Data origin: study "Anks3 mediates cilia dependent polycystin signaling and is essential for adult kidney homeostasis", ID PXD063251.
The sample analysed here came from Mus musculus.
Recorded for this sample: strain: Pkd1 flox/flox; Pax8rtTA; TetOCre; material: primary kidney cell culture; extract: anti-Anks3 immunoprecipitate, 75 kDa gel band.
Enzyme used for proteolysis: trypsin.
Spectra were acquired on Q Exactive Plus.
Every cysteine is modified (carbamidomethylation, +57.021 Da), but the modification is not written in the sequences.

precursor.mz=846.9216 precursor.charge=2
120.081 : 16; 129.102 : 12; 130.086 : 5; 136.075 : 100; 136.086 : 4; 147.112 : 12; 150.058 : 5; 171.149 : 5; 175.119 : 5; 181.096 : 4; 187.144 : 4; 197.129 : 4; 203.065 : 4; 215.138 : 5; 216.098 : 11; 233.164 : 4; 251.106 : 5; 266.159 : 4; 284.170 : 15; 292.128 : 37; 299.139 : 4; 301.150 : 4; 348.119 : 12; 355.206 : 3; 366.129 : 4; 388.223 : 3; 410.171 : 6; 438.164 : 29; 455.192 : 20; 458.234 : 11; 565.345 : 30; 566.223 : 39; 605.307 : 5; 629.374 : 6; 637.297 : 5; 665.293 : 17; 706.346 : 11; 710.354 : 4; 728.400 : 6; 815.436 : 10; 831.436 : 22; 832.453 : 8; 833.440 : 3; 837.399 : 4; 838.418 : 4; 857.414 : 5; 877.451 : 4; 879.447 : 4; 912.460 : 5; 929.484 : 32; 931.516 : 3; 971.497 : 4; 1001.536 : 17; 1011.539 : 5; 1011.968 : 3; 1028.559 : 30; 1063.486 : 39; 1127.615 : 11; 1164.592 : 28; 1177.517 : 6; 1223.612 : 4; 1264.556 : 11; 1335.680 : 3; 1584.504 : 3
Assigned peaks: 147.112 [y1], 284.170 [y2], 355.206 [y3], 565.345 [y5], 728.400 [y6], 815.436 [y7], 929.484 [y8], 1028.559 [y9], 1127.615 [y10], 438.164 [b3], 566.223 [b4], 665.293 [b5], 129.102 [y1-H2O], 130.086 [y1-NH3], 266.159 [y2-H2O], 912.460 [y8-NH3], 1011.539 [y9-NH3], 410.171 [a3], 637.297 [a5], 838.418 [precursor-NH3²⁺], 292.128 [YQ internal], 301.150 [VNS internal], 455.192 [YYQ internal], 136.075 [imm. Y]
Call: [Gln->pyro-Glu]-QYYQVVNSYPLAHK (secure, 99%)
Modifications: cyclisation to pyroglutamate on the N-terminus
Formula: C80H113N19O22
Share of listed intensity explained: 59%
Backbone bonds with an ion: 10 of 13
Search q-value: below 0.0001